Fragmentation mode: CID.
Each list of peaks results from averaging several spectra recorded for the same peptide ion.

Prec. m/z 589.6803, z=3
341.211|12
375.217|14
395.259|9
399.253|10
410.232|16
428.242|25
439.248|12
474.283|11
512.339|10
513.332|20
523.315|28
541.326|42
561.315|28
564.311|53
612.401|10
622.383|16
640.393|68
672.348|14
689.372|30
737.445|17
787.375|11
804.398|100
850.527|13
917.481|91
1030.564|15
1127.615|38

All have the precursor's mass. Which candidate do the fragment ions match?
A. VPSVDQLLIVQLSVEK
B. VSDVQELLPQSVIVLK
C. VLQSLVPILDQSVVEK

C.

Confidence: very strong
Fragment matches: 341.211 b3, 375.217 y3, 410.232 b4-H2O, 428.242 b4, 439.248 internal PILD, 474.283 y4, 513.332 a5, 523.315 b5-H2O, 541.326 b5, 561.315 y5, 564.311 y10^2, 612.401 a6, 622.383 b6-H2O, 640.393 b6, 672.348 y6-NH3, 689.372 y6, 737.445 b7, 787.375 y7-NH3, 804.398 y7, 850.527 b8, 917.481 y8, 1030.564 y9, 1127.615 y10